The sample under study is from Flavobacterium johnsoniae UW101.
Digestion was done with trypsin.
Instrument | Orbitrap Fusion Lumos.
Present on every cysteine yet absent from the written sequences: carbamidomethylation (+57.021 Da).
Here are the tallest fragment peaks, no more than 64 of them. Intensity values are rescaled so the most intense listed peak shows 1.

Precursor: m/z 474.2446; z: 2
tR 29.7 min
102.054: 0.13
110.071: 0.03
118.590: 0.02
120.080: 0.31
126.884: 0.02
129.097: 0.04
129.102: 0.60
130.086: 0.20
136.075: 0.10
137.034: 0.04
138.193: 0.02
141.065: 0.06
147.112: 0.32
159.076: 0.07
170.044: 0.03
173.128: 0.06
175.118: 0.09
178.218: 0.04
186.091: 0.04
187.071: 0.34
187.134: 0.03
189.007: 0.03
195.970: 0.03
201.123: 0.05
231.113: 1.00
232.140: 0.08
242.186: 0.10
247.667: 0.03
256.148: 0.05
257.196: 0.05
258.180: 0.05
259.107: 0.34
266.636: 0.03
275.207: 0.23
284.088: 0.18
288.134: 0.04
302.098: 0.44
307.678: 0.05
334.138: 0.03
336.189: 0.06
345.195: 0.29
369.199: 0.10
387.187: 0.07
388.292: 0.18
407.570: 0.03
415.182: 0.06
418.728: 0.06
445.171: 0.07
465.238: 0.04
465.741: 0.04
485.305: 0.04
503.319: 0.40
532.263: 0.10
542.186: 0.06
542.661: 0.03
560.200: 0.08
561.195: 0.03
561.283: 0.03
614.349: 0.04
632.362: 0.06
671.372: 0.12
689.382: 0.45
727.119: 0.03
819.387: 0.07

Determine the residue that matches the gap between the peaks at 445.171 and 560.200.
Here the gap is 115.029, a match for aspartate (D) with its residue mass of 115.027.

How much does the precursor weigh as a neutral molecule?
Result 946.475 Da; calc: (m/z − 1.00728) × 2.

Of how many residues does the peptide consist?
8 residues in total.

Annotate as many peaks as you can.
147.112 is y1, 275.207 is y2, 388.292 is y3, 503.319 is y4, 632.362 is y5, 689.382 is y6, 345.195 is y6^2+, 418.728 is y7^2+, 259.107 is b2, 445.171 is b4, 560.200 is b5, 129.102 is y1-H2O, 130.086 is y1-NH3, 257.196 is y2-H2O, 258.180 is y2-NH3, 485.305 is y4-H2O, 614.349 is y5-H2O, 307.678 is y5-H2O^2+, 671.372 is y6-H2O, 336.189 is y6-H2O^2+, 542.186 is b5-H2O, 231.113 is a2, 288.134 is a3, 465.238 is precursor-H2O^2+, 159.076 is internal GE-CO, 187.071 is internal GE, 242.186 is internal LK, 284.088 is internal GED-H2O, 302.098 is internal GED, 334.138 is internal FGE, 415.182 is internal GEDL, 102.054 is imm. E, 120.080 is imm. F, 465.741 is precursor-H2O^2+ isotope

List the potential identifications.
[-17.0265]-QFGEDLKK
Probability correct: 99%

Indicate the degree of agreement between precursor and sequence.
-1.4 ppm, based on a calculated m/z of 474.2453.

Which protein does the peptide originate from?
Roadblock/LAMTOR2 domain-containing protein (Fjoh_3216, A5FEX6), residues 7 to 14.